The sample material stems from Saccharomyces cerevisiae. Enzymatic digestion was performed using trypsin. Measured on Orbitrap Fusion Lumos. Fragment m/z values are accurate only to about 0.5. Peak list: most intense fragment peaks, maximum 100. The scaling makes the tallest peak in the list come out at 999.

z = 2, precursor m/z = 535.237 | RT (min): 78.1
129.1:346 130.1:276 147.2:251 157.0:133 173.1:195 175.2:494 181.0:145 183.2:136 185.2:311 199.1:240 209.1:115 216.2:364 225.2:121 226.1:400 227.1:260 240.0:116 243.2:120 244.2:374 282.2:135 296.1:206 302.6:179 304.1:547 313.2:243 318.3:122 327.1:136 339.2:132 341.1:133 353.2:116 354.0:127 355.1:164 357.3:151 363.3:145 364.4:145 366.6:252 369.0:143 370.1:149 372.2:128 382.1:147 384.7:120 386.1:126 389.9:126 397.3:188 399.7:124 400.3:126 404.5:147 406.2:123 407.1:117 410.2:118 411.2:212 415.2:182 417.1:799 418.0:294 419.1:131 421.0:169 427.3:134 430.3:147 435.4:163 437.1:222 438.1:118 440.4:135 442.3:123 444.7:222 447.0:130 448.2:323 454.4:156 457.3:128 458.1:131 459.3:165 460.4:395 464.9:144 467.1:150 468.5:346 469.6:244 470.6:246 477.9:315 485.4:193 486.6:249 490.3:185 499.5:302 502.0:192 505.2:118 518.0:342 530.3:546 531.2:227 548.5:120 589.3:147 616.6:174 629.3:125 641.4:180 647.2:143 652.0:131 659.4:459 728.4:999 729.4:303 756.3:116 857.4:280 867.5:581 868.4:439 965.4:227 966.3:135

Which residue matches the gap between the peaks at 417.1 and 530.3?
Difference 113.2, in line with leucine or isoleucine (L/I) (residue mass 113.1).

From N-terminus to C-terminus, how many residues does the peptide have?
The peptide is 8 residues long.

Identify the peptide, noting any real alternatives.
NES(ph)EILER
Assignment confidence: 0.99
Also possible: none

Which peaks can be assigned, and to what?
175.2 [y1] | 216.2 [a2] | 226.1 [b2-H2O] | 244.2 [b2] | 304.1 [y2] | 313.2 [b3-H3PO4] | 411.2 [b3] | 417.1 [y3] | 418.0 [y3 iso1] | 442.3 [b4-H3PO4] | 530.3 [y4] | 531.2 [y4 iso1] | 659.4 [y5] | 728.4 [y6-H3PO4] | 729.4 [y6-H3PO4 iso1] | 857.4 [y7-H3PO4]

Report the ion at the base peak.
For m/z 728.4, the assignment is y6-H3PO4: the last 6 residues (SEILER), charge 1+ after loss of phosphoric acid.

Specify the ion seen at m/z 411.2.
The ion b3 accounts for m/z 411.2: the first 3 residues (NES), charge 1+.

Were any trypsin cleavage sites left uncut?
No, none.

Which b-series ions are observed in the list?
b2 and b3.